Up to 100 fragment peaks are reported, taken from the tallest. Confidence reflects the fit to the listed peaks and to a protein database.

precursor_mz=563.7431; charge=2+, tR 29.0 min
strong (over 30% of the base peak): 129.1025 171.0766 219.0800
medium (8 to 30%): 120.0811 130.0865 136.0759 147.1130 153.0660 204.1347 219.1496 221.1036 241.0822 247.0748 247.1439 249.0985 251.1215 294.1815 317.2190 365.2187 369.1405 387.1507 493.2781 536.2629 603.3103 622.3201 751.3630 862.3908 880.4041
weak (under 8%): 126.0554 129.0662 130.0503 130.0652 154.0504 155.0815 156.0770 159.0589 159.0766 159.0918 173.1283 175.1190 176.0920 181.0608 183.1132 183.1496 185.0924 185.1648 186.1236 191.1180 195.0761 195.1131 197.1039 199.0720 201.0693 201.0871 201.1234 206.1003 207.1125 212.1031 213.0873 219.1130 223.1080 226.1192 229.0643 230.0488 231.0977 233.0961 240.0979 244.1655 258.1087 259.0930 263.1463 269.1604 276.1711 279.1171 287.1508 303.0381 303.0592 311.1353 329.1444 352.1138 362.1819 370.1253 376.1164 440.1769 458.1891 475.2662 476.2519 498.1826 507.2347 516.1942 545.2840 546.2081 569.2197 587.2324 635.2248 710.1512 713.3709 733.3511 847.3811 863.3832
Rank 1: DMEEEQAFK
Reliability: 0.99
Other contenders: none close
Molecular formula: C47H71N11O19S
Calculated mass: 1125.4648 Da
Precursor mass error: +6.0 ppm
Intensity explained: 48%
Bond coverage: 7 of 8
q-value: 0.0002
From protein: Heterogeneous nuclear ribonucleoprotein K (HNRNPK, P61978)
Position in protein: 26-34
Protein's organism: Homo sapiens
Neutral mass: 1125.472 Da
Stretches of unproven order: D1-M2
Peak assignments:
147.1130 → y(1)
294.1815 → y(2)
365.2187 → y(3)
493.2781 → y(4)
247.1439 → y(4)++
622.3201 → y(5)
751.3630 → y(6)
880.4041 → y(7)
247.0748 → b(2)
376.1164 → b(3)
129.1025 → y(1)-H2O
130.0865 → y(1)-NH3
276.1711 → y(2)-H2O
475.2662 → y(4)-H2O
476.2519 → y(4)-NH3
733.3511 → y(6)-H2O
862.3908 → y(7)-H2O
863.3832 → y(7)-NH3
229.0643 → b(2)-H2O
219.0800 → a(2)
311.1353 → internal EQA-H2O
329.1444 → internal EQA
369.1405 → internal EEQ-H2O
387.1507 → internal EEQ
458.1891 → internal EEQA
516.1942 → internal EEEQ
120.0811 → Imm-F

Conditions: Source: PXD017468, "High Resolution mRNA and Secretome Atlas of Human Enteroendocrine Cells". organism=Homo sapiens. Sample conditions: material: organoid conditioned medium; treatment: forskolin; dose: 10 µM; time: 24 h secretion after 5 days differentiation; extract: 10 kDa filtrate, endogenous peptides. For digestion, trypsin was used. Run on Q Exactive HF, fragmented with HCD.